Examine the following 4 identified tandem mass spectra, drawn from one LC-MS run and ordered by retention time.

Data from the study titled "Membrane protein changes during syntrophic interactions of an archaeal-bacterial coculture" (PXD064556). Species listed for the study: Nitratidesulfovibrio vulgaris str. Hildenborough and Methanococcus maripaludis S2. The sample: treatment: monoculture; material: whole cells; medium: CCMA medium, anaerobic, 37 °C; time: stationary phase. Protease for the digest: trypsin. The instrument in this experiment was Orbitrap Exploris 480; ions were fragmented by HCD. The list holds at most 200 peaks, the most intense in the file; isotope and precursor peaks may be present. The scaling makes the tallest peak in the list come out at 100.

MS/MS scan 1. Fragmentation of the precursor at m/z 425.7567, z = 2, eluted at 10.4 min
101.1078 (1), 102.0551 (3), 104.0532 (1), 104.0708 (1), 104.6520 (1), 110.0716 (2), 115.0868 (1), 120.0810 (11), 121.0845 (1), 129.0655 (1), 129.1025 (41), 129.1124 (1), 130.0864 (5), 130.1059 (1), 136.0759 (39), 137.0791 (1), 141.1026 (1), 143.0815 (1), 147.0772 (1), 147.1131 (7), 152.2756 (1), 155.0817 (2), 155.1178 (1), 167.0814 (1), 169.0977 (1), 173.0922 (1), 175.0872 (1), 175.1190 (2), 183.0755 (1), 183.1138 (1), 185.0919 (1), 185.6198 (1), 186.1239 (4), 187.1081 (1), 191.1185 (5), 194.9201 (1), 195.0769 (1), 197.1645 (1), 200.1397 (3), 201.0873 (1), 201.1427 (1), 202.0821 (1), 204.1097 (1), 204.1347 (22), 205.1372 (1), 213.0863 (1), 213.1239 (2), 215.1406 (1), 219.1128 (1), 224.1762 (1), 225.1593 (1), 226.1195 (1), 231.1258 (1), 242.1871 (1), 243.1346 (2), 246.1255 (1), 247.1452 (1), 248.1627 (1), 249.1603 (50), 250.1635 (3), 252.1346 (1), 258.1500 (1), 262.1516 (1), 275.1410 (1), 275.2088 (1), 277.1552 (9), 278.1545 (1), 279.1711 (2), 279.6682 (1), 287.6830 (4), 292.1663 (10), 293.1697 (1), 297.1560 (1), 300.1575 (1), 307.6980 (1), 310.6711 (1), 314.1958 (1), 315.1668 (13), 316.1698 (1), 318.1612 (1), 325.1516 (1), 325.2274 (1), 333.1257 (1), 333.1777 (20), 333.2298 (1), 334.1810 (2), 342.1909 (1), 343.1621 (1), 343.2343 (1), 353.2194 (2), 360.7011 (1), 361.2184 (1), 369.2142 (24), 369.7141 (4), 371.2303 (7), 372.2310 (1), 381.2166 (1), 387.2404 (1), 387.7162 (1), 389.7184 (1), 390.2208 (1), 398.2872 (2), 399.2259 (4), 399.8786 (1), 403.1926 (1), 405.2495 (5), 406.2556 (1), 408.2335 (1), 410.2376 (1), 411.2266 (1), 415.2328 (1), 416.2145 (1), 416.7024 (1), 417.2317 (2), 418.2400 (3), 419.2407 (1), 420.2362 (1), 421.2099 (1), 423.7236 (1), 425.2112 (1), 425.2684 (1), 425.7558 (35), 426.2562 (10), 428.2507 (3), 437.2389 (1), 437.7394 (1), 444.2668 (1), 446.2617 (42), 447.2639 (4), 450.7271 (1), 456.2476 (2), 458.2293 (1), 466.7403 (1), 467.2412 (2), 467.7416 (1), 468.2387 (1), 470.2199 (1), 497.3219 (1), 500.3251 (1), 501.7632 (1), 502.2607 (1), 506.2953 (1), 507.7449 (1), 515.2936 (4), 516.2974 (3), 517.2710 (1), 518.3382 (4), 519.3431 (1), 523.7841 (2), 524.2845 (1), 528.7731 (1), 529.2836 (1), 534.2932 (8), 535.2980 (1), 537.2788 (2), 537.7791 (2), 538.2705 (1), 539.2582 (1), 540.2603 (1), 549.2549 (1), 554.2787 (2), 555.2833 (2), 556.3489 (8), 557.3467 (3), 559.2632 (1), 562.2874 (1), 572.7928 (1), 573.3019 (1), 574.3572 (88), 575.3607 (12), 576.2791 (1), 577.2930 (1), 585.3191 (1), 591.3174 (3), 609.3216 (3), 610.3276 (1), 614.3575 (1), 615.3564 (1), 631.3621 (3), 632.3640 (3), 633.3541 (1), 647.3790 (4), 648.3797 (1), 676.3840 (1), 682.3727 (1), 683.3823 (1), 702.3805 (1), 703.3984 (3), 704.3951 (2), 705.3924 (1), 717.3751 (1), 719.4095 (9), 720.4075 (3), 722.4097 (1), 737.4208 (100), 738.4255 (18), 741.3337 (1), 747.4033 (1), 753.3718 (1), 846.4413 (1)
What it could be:
1. IYKIEGK (0.99)
Fragment annotation: 737.4208 -> y6 | 574.3572 -> y5 | 249.1603 -> a2 | 446.2617 -> y4 | 129.1025 -> y1-H2O | 136.0759 -> Imm-Y | 425.7558 -> p 2+ | 369.2142 -> y6 2+ | 204.1347 -> y2 | 333.1777 -> y3 | 738.4255 -> y6 isotope | 315.1668 -> y3-H2O | 575.3607 -> y5 isotope | 426.2562 -> p 2+ isotope | 292.1663 -> YK internal | 719.4095 -> y6-H2O | 277.1552 -> b2 | 556.3489 -> y5-H2O | 534.2932 -> YKIE internal | 147.1131 -> y1 | 371.2303 -> KIE internal | 405.2495 -> b3 | 130.0864 -> y1-NH3 | 287.6830 -> y5 2+ | 369.7141 -> y6 2+ isotope | 447.2639 -> y4 isotope | 647.3790 -> b5 | 518.3382 -> b4 | 186.1239 -> y2-H2O | 250.1635 -> a2 isotope | 720.4075 -> y6-H2O isotope | 428.2507 -> y4-H2O | 102.0551 -> Imm-E | 279.1711 -> y5-NH3 2+ | 243.1346 -> IE internal | 334.1810 -> y3 isotope | 353.2194 -> KIE-H2O internal | 137.0791 -> Imm-Y isotope | 242.1871 -> KI internal | 387.2404 -> b3-H2O | 187.1081 -> y2-NH3 | 130.1059 -> y1-H2O isotope | 500.3251 -> b4-H2O | 293.1697 -> YK internal isotope | 535.2980 -> YKIE internal isotope | 648.3797 -> b5 isotope | 101.1078 -> Imm-K | 300.1575 -> IEG internal | 406.2556 -> b3 isotope | 372.2310 -> KIE internal isotope | 215.1406 -> IE-CO internal | 205.1372 -> y2 isotope | 316.1698 -> y3-H2O isotope | 519.3431 -> b4 isotope | 360.7011 -> y6-NH3 2+

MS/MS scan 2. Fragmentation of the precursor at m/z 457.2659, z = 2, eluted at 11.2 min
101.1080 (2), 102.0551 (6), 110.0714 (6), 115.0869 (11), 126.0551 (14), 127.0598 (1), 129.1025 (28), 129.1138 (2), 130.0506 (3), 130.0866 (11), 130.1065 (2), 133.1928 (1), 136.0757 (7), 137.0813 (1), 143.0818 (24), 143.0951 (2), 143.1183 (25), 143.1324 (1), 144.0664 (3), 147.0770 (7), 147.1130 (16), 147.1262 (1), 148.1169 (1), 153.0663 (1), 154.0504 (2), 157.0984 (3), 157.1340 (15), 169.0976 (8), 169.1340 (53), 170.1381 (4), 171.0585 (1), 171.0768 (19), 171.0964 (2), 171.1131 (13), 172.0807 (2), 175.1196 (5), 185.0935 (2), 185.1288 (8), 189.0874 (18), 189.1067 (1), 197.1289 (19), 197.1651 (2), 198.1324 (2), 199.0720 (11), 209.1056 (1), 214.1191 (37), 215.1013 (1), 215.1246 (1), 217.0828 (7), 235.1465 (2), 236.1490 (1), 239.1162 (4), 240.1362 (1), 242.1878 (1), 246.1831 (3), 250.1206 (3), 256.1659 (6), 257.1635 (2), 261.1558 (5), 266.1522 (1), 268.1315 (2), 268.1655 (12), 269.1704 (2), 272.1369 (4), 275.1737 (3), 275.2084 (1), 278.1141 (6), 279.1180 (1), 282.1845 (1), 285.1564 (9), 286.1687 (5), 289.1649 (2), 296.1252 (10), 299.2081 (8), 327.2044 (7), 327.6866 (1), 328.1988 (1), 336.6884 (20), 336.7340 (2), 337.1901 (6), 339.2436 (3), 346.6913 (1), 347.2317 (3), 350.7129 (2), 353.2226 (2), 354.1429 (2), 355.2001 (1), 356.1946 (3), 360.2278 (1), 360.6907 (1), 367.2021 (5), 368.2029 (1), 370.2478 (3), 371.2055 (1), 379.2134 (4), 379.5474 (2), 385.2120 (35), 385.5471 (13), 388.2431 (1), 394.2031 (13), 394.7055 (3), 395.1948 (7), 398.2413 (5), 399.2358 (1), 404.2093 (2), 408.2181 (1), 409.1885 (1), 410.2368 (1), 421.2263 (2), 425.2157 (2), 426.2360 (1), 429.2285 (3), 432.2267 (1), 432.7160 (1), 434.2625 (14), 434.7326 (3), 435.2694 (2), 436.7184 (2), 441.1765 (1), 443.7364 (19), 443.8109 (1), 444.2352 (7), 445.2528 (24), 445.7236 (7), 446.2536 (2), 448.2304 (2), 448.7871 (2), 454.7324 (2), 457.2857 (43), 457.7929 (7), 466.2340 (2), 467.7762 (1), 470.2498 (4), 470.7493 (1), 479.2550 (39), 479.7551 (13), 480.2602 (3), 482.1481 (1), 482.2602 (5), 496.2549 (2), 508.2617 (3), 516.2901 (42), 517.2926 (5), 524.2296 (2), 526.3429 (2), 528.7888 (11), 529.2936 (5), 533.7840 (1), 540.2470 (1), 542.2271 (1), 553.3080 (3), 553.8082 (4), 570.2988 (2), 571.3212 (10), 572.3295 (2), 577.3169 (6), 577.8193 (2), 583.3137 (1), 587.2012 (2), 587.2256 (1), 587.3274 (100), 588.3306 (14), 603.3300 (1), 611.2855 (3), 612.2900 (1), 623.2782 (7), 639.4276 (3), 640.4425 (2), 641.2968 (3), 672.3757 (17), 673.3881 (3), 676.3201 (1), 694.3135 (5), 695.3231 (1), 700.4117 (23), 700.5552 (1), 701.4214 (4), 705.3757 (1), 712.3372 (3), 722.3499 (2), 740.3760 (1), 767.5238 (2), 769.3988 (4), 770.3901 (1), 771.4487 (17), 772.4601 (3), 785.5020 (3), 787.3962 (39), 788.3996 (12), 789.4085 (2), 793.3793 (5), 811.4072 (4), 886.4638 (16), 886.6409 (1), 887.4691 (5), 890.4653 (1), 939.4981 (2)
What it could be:
1. AAAIAAGVNR (0.99)
Fragment annotation: 587.3274 -> y6 | 516.2901 -> y5 | 214.1191 -> b3 | 143.0818 -> b2 | 445.2528 -> y4 | 700.4117 -> y7 | 771.4487 -> y8 | 588.3306 -> y6 isotope | 115.0869 -> a2 | 299.2081 -> a4 | 327.2044 -> b4 | 256.1659 -> AAI internal | 517.2926 -> y5 isotope | 175.1196 -> y1 | 398.2413 -> b5 | 701.4214 -> y7 isotope | 272.1369 -> y2-NH3 | 370.2478 -> a5 | 350.7129 -> y7 2+ | 570.2988 -> y6-NH3 | 129.1138 -> Imm-R | 289.1649 -> y2 | 446.2536 -> y4 isotope | 215.1246 -> b3 isotope | 371.2055 -> y3-NH3
Another precursor seems to contribute: ESPVAVDTHSTVK/3 at m/z 457.24, with 147.1130 -> y1 | 217.0828 -> b2 | 246.1831 -> y2 | 347.2317 -> y3 | 434.2625 -> y4 | 571.3212 -> y5 | 583.3137 -> b6 | 787.3962 -> y7 | 886.4638 -> y8

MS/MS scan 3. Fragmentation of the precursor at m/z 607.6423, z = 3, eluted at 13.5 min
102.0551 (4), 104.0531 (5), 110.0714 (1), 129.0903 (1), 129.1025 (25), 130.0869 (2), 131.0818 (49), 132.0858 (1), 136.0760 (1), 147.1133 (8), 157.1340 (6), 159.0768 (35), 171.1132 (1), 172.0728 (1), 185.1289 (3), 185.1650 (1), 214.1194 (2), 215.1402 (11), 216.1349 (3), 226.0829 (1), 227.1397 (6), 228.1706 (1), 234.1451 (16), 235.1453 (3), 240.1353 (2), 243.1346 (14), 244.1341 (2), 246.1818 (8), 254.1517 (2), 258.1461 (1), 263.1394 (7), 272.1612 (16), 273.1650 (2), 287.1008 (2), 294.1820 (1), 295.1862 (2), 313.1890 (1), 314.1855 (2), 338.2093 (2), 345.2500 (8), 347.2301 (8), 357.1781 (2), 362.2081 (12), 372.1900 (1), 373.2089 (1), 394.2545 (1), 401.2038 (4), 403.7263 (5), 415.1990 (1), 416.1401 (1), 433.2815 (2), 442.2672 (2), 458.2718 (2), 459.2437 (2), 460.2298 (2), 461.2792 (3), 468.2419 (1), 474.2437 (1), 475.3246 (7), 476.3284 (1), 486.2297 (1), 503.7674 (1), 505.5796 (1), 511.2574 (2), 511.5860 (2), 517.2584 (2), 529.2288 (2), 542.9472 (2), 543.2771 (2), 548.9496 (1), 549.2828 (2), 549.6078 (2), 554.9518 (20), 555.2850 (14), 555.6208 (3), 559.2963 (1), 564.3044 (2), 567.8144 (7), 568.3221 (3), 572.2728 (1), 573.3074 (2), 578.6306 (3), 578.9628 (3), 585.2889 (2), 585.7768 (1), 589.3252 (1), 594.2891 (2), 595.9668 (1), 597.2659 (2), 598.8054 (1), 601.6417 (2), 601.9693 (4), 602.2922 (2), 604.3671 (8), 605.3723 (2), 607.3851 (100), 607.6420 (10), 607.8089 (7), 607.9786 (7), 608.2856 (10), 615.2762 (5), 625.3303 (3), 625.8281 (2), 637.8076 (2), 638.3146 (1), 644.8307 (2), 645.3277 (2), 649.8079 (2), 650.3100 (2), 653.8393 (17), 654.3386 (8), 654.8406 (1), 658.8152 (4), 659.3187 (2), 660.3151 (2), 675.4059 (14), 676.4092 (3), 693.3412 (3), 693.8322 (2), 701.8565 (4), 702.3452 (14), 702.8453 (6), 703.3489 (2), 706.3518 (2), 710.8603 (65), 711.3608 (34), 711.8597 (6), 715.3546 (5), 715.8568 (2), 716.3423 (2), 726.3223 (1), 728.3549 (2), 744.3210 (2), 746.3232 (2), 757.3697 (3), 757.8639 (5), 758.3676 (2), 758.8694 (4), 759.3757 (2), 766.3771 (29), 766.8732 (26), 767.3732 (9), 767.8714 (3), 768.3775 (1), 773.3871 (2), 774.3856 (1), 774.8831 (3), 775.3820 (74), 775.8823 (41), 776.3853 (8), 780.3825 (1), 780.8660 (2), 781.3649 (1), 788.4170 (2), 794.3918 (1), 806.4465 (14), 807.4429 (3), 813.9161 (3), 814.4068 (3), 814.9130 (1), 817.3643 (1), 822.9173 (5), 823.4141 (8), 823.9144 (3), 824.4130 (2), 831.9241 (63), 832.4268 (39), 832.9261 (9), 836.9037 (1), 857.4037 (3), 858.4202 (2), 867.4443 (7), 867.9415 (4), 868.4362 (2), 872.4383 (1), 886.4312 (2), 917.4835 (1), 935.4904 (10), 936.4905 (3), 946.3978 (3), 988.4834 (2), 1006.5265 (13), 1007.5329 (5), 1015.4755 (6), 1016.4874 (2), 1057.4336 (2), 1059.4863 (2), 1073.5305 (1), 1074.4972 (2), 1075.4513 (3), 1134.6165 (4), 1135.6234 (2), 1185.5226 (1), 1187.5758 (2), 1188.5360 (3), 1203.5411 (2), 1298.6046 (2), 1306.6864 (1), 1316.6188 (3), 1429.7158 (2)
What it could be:
1. SALENGDKAEMAEKISK (0.99)
Fragment annotation: 775.3820 -> y14 2+ | 710.8603 -> y13 2+ | 831.9241 -> y15 2+ | 131.0818 -> a2 | 775.8823 -> y14 2+ isotope | 832.4268 -> y15 2+ isotope | 159.0768 -> b2 | 711.3608 -> y13 2+ isotope | 766.3771 -> y14-H2O 2+ | 766.8732 -> y14-H2O 2+ isotope | 129.1025 -> y1-H2O | 554.9518 -> y15 3+ | 653.8393 -> y12 2+ | 272.1612 -> b3 | 234.1451 -> y2 | 806.4465 -> y7 | 675.4059 -> y6 | 555.2850 -> y15 3+ isotope | 702.3452 -> y13-NH3 2+ | 243.1346 -> LE internal | 1006.5265 -> y9 | 215.1402 -> LE-CO internal | 607.6420 -> p 3+ | 935.4904 -> y8 | 767.3732 -> y14-H2O 2+ 2nd isotope | 832.9261 -> y15 2+ 2nd isotope | 604.3671 -> y5 | 147.1133 -> y1 | 823.4141 -> y15-NH3 2+ | 776.3853 -> y14 2+ 2nd isotope | 347.2301 -> y3 | 654.3386 -> y12 2+ isotope | 867.4443 -> y16 2+ | 475.3246 -> y4 | 567.8144 -> y10 2+ | 607.9786 -> p 3+ isotope | 702.8453 -> y13-NH3 2+ isotope | 711.8597 -> y13 2+ 2nd isotope | 1015.4755 -> b10 | 157.1340 -> AL-CO internal | 822.9173 -> y15-H2O 2+ | 1007.5329 -> y9 isotope | 403.7263 -> y7 2+ | 104.0531 -> Imm-M | 701.8565 -> y13-H2O 2+ | 102.0551 -> Imm-E | 401.2038 -> b4 | 1134.6165 -> y10 | 867.9415 -> y16 2+ isotope | 601.9693 -> p-NH3 3+ | 676.4092 -> y6 isotope | 185.1289 -> AL internal | 578.6306 -> y16 3+ | 823.9144 -> y15-NH3 2+ isotope | 625.3303 -> y11 2+ | 555.6208 -> y15 3+ 2nd isotope | 936.4905 -> y8 isotope | 807.4429 -> y7 isotope | 767.8714 -> y14-H2O 2+ 3rd isotope | 578.9628 -> y16 3+ isotope | 216.1349 -> y2-H2O | 601.6417 -> p-H2O 3+ | 130.0869 -> y1-NH3 | 338.2093 -> y6 2+ | 644.8307 -> y12-H2O 2+ | 886.4312 -> b9 | 254.1517 -> b3-H2O | 287.1008 -> NGD internal | 1016.4874 -> b10 isotope | 459.2437 -> y8-H2O 2+ | 517.2584 -> y14 3+ | 625.8281 -> y11 2+ isotope | 645.3277 -> y12-H2O 2+ isotope | 1135.6234 -> y10 isotope | 240.1353 -> EK-H2O internal | 273.1650 -> b3 isotope | 357.1781 -> LEN internal | 703.3489 -> y13-NH3 2+ 2nd isotope | 605.3723 -> y5 isotope | 868.4362 -> y16 2+ 2nd isotope | 824.4130 -> y15-NH3 2+ 2nd isotope | 442.2672 -> AEKI internal | 132.0858 -> a2 isotope | 654.8406 -> y12 2+ 2nd isotope | 373.2089 -> a4 | 172.0728 -> NG internal | 476.3284 -> y4 isotope | 258.1461 -> EK internal | 372.1900 -> GDKA internal | 416.1401 -> ENGD internal | 572.2728 -> b6 | 794.3918 -> b15 2+ | 917.4835 -> y8-H2O | 503.7674 -> y9 2+ | 559.2963 -> y10-NH3 2+

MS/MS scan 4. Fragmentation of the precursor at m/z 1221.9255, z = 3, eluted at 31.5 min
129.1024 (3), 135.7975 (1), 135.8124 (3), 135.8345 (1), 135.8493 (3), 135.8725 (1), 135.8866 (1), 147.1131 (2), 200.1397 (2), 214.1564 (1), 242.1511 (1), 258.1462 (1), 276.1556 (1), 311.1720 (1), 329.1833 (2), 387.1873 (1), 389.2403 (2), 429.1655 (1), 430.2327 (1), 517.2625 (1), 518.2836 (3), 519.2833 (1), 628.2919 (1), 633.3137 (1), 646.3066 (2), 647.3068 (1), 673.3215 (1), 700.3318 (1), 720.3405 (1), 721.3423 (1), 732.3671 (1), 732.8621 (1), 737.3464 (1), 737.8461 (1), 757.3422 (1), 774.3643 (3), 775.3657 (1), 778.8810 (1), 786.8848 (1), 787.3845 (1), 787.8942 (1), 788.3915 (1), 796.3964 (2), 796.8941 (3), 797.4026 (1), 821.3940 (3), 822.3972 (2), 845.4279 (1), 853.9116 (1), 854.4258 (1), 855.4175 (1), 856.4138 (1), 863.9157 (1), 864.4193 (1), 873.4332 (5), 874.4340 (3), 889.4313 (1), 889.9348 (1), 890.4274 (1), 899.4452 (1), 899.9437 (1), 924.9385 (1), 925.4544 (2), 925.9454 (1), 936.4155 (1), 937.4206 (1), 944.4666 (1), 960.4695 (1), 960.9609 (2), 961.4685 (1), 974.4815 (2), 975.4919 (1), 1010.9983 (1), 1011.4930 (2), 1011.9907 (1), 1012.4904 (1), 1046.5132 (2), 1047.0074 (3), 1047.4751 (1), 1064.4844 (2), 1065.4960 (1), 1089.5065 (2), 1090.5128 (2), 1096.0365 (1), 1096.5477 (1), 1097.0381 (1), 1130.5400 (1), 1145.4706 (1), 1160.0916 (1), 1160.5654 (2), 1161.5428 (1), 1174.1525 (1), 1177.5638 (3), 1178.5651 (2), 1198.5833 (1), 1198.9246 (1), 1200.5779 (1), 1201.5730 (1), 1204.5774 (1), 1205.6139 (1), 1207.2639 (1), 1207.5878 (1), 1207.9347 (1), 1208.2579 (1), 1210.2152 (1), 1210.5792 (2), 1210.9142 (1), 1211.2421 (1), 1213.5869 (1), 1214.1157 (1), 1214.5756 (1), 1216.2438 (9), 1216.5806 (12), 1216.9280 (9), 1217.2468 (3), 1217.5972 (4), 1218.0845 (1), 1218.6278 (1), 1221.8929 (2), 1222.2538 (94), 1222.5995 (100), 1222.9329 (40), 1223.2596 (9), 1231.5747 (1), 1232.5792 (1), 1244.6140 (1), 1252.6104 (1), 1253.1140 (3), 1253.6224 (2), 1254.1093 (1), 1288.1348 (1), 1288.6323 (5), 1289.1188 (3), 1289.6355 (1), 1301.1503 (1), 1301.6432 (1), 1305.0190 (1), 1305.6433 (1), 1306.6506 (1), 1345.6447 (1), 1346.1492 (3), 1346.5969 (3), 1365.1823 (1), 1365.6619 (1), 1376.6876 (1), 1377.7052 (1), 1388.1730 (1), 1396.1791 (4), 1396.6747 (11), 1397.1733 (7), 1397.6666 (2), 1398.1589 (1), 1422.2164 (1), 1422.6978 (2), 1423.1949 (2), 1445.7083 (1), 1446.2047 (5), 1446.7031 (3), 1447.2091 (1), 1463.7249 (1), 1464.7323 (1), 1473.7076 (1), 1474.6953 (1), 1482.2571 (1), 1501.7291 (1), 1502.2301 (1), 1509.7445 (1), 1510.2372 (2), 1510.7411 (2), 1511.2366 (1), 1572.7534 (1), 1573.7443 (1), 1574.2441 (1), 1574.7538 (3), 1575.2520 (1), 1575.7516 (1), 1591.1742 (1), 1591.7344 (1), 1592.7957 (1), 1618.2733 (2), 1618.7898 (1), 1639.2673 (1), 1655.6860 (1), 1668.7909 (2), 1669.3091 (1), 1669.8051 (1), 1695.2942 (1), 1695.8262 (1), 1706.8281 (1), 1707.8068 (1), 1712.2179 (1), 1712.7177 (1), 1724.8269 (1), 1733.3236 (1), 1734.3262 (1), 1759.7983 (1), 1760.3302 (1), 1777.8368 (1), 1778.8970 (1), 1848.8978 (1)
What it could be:
1. AKETSEQVTDAANQVATAAADQSAKLQDTSDELEK (0.99)
Fragment annotation: 1216.5806 -> p-NH3 3+ isotope | 1396.6747 -> y27 2+ isotope | 1216.2438 -> p-NH3 3+ | 1397.1733 -> y27 2+ 2nd isotope | 873.4332 -> b8 | 1288.6323 -> y11-NH3 | 1396.1791 -> y27 2+ | 129.1024 -> y1-H2O | 821.3940 -> y7 | 1574.7538 -> y14-NH3 | 1047.0074 -> y20 2+ isotope | 874.4340 -> b8 isotope | 774.3643 -> b7 | 1177.5638 -> y10 | 796.8941 -> y14 2+ isotope | 518.2836 -> y4 | 1253.1140 -> y24 2+ isotope | 1510.2372 -> y29 2+ isotope | 1160.5654 -> b11 | 1089.5065 -> b10 | 646.3066 -> b6 | 1397.6666 -> y27 2+ 3rd isotope | 1064.4844 -> y9 | 796.3964 -> y14 2+ | 1510.7411 -> y29 2+ 2nd isotope | 329.1833 -> b3 | 200.1397 -> b2 | 1253.6224 -> y24 2+ 2nd isotope | 1046.5132 -> y20 2+ | 974.4815 -> b9 | 1011.4930 -> y19 2+ isotope | 389.2403 -> y3 | 822.3972 -> y7 isotope | 147.1131 -> y1 | 1178.5651 -> y10 isotope | 1090.5128 -> b10 isotope | 889.9348 -> y16 2+ isotope | 276.1556 -> y2 | 936.4155 -> y8 | 1288.1348 -> y25 2+ | 1345.6447 -> b13 | 1252.6104 -> y24 2+ | 1010.9983 -> y19 2+ | 737.3464 -> b14 2+ | 430.2327 -> b4 | 1445.7083 -> y28 2+ | 1213.5869 -> b12-H2O | 1096.5477 -> y21 2+ isotope | 720.3405 -> y6 | 787.3845 -> y14-H2O 2+ | 855.4175 -> b8-H2O | 924.9385 -> y17 2+ | 1231.5747 -> b12 | 737.8461 -> b14 2+ isotope | 775.3657 -> b7 isotope | 1065.4960 -> y9 isotope | 1305.6433 -> y11 | 1289.6355 -> y11-NH3 isotope | 1574.2441 -> b31 2+ isotope | 889.4313 -> y16 2+ | 1473.7076 -> b14 | 1232.5792 -> b12 isotope | 960.4695 -> y18 2+ | 1096.0365 -> y21 2+ | 1464.7323 -> y13 isotope | 1463.7249 -> y13 | 975.4919 -> b9 isotope | 387.1873 -> VTDA internal | 797.4026 -> y14 2+ 2nd isotope | 258.1462 -> y2-H2O | 647.3068 -> b6 isotope | 517.2625 -> b5 | 1509.7445 -> y29 2+ | 1306.6506 -> y11 isotope | 1573.7443 -> b31 2+ | 1575.7516 -> y14-NH3 isotope | 1376.6876 -> y12 | 937.4206 -> y8 isotope | 1706.8281 -> y15 | 242.1511 -> LQ internal | 311.1720 -> b3-H2O | 856.4138 -> b8-H2O isotope | 633.3137 -> y5 | 1572.7534 -> b15 | 853.9116 -> y15 2+ | 673.3215 -> b13 2+ | 899.4452 -> b18-H2O 2+ | 519.2833 -> y4 isotope | 1214.5756 -> b12-NH3 | 786.8848 -> b15 2+ | 1511.2366 -> y29 2+ 3rd isotope | 732.8621 -> y13 2+ isotope | 214.1564 -> LQ-CO internal | 1848.8978 -> y17 | 732.3671 -> y13 2+ | 721.3423 -> y6 isotope | 863.9157 -> b17-H2O 2+ | 1011.9907 -> y19 2+ 2nd isotope | 899.9437 -> b18-H2O 2+ isotope | 628.2919 -> b6-H2O | 1777.8368 -> y16 | 864.4193 -> b17-H2O 2+ isotope | 757.3422 -> b7-NH3 | 1012.4904 -> y19 2+ 3rd isotope | 1422.2164 -> b28 2+ | 1160.0916 -> y22 2+